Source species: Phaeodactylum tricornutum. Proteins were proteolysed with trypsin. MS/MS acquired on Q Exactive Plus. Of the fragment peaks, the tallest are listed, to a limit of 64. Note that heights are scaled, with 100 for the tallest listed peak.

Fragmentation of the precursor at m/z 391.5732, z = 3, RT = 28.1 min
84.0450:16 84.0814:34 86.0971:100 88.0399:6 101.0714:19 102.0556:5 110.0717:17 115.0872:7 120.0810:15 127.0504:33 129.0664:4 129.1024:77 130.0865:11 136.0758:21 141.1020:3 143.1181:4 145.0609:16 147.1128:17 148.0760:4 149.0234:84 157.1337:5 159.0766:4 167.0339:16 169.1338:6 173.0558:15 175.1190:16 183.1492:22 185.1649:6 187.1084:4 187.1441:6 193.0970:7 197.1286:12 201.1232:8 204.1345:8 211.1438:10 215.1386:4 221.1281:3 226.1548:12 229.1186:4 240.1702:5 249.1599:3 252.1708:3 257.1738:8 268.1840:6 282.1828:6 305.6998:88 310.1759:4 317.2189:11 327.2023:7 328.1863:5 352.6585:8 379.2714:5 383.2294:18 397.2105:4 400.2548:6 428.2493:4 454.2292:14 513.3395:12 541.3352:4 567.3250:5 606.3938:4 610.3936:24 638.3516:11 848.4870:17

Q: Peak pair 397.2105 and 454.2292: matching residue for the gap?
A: The spacing comes out at 57.0187. That corresponds to glycine (G), residue mass 57.0215.

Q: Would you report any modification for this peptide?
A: No, nothing to report.

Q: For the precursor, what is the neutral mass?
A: The value is 1171.698 Da, the product of (m/z − 1.00728) and 3.

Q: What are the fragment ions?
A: 147.1128 = y1 +K; 310.1759 = y2 +Y; 397.2105 = y3 +S; 454.2292 = y4 +G; 638.3516 = y6 +AL; 848.4870 = y8 +PI; 197.1286 = b2 +VP; 268.1840 = b5^2 +KPI; 606.3938 = b6 +A; 129.1024 = y1-H2O; 130.0865 = y1-NH3; 169.1338 = a2; 282.1828 = internal PIA; 84.0814 = immonium K-NH3; 86.0971 = immonium L/I; 136.0758 = immonium Y

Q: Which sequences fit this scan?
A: VPKPIALGSYK (confidence 99%)

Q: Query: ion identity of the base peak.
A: The peak at m/z 86.0971 comes from immonium L/I, that is, the immonium ion of leucine or isoleucine.